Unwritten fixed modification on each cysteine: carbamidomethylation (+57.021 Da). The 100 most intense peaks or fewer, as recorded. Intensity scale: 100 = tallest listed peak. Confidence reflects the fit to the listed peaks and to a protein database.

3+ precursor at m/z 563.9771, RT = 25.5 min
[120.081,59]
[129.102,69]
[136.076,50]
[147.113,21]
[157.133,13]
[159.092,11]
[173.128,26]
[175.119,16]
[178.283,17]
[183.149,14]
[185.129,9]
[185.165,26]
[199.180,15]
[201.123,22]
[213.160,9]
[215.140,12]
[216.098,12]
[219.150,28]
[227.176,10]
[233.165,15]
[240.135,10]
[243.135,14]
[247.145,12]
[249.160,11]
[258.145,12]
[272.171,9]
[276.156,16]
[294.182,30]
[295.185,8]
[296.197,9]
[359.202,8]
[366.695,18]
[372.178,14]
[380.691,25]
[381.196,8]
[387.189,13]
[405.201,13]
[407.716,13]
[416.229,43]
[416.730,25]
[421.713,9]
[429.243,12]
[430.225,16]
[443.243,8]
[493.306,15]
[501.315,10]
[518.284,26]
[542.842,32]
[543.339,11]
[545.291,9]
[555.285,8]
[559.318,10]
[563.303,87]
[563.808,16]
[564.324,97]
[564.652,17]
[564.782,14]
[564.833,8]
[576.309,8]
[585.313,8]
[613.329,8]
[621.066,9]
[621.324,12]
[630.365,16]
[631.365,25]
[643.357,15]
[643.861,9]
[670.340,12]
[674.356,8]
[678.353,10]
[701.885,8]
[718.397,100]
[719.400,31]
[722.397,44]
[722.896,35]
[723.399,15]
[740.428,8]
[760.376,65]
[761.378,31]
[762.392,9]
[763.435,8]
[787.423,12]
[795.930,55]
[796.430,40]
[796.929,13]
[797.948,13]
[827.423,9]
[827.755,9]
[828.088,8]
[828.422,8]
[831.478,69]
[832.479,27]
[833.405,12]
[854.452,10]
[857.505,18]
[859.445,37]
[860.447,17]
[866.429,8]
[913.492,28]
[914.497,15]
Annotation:
* 147.113 = y(1) +K
* 276.156 = y(2) +E
* 405.201 = y(3) +E
* 518.284 = y(4) +L
* 631.365 = y(5) +L
* 718.397 = y(6) +S
* 831.478 = y(7) +L
* 722.397 = y(12)^2+
* 795.930 = y(13)^2+ +F
* 247.145 = b(2) +VF
* 760.376 = b(6)
* 380.691 = b(6)^2+
* 859.445 = b(7) +V
* 430.225 = b(7)^2+
* 129.102 = y(1)-H2O
* 258.145 = y(2)-H2O
* 387.189 = y(3)-H2O
* 787.423 = y(13)-NH3^2+
* 372.178 = b(6)-NH3^2+
* 421.713 = b(7)-NH3^2+
* 219.150 = a(2)
* 173.128 = internal LS-CO
* 185.165 = internal VL-CO
* 199.180 = internal LL-CO
* 201.123 = internal LS
* 213.160 = internal VL
* 215.140 = internal LE-CO
* 227.176 = internal LL
* 243.135 = internal LE
* 120.081 = Imm-F
* 381.196 = b(6)^2+ isotope
* 719.400 = y(6) isotope
* 722.896 = y(12)^2+ isotope
* 723.399 = y(12)^2+ 2nd isotope
* 761.378 = b(6) isotope
* 796.430 = y(13)^2+ isotope
* 796.929 = y(13)^2+ 2nd isotope
* 832.479 = y(7) isotope
* 860.447 = b(7) isotope
Putative peptide: VFDRQNVLSLLEEK, confident
Molecular formula: C75H124N20O24
Precursor mass error: -0.2 ppm
Explained intensity: 53%
Source protein: Fibronectin type 3 and ankyrin repeat domains 1 protein (Fank1, Q9DAM9)
Taxon: Mus musculus
Measured neutral mass: 1688.909 Da
Stretches of unproven order: D3-N6

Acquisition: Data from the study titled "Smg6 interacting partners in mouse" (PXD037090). Species of origin: Mus musculus. Recorded for this sample: material: chromatoid body from testis; genotype: control (Smg6 floxed, Ngn3-Cre negative); extract: DDX4 immunoprecipitation (chromatoid body isolation). enzyme=trypsin. Instrument = LTQ Orbitrap Elite; fragmentation = HCD.